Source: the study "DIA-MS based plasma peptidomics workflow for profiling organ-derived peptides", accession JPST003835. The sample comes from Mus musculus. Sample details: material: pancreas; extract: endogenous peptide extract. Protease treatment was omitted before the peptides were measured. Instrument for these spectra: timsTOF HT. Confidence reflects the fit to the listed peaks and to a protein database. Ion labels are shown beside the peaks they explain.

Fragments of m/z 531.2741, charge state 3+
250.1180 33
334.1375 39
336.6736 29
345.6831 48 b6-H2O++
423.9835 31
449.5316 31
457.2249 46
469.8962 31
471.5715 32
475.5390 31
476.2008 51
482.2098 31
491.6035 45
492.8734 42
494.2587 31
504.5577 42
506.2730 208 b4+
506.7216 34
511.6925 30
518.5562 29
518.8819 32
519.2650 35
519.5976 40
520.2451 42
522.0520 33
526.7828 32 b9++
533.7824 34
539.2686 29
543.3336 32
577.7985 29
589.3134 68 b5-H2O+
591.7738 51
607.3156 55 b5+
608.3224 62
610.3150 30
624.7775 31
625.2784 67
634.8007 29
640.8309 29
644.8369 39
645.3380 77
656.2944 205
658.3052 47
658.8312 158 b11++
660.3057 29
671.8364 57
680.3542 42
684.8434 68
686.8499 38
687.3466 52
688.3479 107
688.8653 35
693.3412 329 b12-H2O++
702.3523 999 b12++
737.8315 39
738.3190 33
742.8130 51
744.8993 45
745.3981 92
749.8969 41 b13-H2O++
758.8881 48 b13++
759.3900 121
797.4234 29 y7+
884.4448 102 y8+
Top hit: RSYVTTSTRTYSLG (0.99)
Theoretical neutral mass: 1590.8002 Da
Mass error: +0.2 ppm
Cleavages seen: 8 of 13
Source protein: Vimentin (Vim, P20152)
Organism: Mus musculus
Precursor neutral mass: 1590.800 Da